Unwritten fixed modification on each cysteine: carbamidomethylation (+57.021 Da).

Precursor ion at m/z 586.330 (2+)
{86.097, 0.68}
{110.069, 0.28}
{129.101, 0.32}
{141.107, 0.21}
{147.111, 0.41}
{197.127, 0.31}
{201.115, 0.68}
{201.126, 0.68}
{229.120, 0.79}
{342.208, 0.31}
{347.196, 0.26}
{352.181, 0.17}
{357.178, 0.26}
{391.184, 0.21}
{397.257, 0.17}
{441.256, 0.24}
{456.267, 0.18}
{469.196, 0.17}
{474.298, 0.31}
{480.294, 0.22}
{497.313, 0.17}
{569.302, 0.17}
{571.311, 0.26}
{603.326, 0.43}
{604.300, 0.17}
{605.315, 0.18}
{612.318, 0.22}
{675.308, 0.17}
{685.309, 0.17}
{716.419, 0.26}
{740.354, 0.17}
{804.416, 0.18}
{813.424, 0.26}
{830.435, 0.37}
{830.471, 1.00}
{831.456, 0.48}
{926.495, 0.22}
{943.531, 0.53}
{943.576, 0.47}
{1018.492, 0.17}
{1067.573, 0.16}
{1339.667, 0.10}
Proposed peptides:
  DLLNELEVVK (prob. 99%)
Modifications: none
Explained intensity: 43%
Cleavages seen: 6 of 9
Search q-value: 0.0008
Species: Homo sapiens
Measured neutral mass: 1170.645 Da
Residues whose order the peaks leave open: D1-L2, E5-L6, E7-V8
Ions assigned: 147.111: y1 | 474.298: y4 | 716.419: y6 | 830.471: y7 | 943.531: y8 | 229.120: b2 | 342.208: b3 | 926.495: b8 | 813.424: y7-NH3 | 201.126: a2 | 357.178: LNE internal | 86.097: Imm-L/I

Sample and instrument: Sampled organism(s): Homo sapiens. Digestion was done with trypsin. These spectra were measured on TripleTOF 5600.